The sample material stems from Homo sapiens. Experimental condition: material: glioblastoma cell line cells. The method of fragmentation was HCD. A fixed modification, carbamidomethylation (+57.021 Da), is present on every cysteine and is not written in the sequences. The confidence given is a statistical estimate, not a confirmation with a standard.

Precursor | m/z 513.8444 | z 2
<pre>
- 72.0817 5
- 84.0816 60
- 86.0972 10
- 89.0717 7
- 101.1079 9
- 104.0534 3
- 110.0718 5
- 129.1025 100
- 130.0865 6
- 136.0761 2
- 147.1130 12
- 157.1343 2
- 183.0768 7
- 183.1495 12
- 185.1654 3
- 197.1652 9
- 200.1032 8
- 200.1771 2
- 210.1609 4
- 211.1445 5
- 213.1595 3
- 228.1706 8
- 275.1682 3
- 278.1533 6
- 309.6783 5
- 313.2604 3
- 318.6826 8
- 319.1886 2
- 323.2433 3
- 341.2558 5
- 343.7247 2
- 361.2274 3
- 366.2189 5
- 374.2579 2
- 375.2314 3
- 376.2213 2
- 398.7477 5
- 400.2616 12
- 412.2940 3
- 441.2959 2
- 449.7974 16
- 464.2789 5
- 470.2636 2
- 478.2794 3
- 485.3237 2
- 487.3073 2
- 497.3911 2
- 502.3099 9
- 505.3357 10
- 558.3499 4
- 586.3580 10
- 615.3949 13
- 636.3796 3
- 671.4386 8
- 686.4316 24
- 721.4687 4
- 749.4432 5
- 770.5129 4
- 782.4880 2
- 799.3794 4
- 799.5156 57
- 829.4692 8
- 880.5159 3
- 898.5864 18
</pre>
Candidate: KVLALQARK
Reliability: 65%
Could also be: KVLAIQARK (35%)
Marked peaks for the first candidate: V immonium = 72.0817 | K-NH3 immonium = 84.0816 | L/I immonium = 86.0972 | a1 = 101.1079 | y1-H2O = 129.1025 | y1-NH3 = 130.0865 | y1 = 147.1130 | internal VL-CO = 185.1654 | internal QA = 200.1032 | a2 = 200.1771 | b2-H2O = 210.1609 | b2-NH3 = 211.1445 | internal VL = 213.1595 | b2 = 228.1706 | a3 = 313.2604 | b3-H2O = 323.2433 | b3 = 341.2558 | y7++ = 400.2616 | b4 = 412.2940 | y8++ = 449.7974 | y4 = 502.3099 | prec-NH3++ = 505.3357 | y5 = 615.3949 | y6 = 686.4316 | y7-NH3 = 782.4880 | y7 = 799.5156 | y8 = 898.5864